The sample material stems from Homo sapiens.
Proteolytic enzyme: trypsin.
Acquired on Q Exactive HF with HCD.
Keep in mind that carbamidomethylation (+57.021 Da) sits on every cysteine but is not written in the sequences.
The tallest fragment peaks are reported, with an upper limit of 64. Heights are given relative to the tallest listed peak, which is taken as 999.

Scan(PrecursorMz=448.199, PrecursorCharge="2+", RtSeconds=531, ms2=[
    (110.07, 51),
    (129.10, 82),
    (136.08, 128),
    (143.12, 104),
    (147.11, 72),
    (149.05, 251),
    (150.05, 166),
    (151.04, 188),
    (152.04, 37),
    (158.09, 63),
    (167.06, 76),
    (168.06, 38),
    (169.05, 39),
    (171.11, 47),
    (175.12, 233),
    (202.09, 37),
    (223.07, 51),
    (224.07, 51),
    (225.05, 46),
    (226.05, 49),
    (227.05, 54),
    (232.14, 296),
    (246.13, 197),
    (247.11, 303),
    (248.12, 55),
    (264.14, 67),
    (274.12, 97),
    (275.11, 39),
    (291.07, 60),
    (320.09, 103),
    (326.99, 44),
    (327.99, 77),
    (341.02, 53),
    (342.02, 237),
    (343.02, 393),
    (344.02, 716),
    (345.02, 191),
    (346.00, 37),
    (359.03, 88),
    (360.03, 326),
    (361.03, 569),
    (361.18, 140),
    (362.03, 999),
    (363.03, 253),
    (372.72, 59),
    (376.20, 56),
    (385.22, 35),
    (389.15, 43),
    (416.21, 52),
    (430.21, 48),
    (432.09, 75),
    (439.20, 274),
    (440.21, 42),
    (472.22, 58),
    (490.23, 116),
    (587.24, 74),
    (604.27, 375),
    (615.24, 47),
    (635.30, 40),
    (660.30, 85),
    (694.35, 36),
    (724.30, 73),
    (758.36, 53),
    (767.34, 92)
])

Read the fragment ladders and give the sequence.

The precursor at m/z 448.199 with charge 2+ has a neutral mass of 894.383 Da.

The y ions, taken from the C-terminus, build up from water plus a proton (19.018):
y1 175.12: +156.10 = R
y2 232.14: +57.02 = G
y3 361.18: +129.04 = E
y4 490.23: +129.05 = E
y5 604.27: +114.04 = N
y6 767.34: +163.07 = Y
From the last y ion to the intact peptide (MH+): 128.05 = Q

The peptide comes out as QYNEEGR, calculated mass 894.383 Da.

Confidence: 99%
Identified fragments: 175.12: y1, 232.14: y2, 361.18: y3, 490.23: y4, 604.27: y5, 767.34: y6, 158.09: y1-NH3, 472.22: y4-H2O, 274.12: b2-H2O, 275.11: b2-NH3, 389.15: b3-NH3, 264.14: a2, 439.20: precursor-H2O^2+, 136.08: Y immonium